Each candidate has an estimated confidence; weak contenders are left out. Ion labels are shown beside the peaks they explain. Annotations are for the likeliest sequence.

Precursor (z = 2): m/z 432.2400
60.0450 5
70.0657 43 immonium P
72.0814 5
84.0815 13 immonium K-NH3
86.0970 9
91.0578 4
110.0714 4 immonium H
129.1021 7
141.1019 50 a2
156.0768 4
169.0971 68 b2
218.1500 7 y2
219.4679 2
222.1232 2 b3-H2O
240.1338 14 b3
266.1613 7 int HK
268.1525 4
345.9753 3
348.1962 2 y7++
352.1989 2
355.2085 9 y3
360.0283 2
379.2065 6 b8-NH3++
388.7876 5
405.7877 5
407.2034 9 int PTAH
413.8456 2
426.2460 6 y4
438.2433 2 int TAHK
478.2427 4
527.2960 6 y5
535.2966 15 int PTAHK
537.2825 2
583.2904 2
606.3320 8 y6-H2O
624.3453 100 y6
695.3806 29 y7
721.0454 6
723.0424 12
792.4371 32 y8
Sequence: APAPTAHKA [0.99]
PTMs: none; Error: -0.8 ppm; Explained intensity: 84%; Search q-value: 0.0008; Measured neutral mass: 862.465 Da; Residues whose order the peaks leave open: K8-A9

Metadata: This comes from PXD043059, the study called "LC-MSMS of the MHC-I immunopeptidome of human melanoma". The sample is from Homo sapiens. Sample conditions: extract: MHC class I immunoprecipitated peptides. Was there a digestion step? No, the peptides were measured without protease treatment. Analysis was carried out on orbitrap.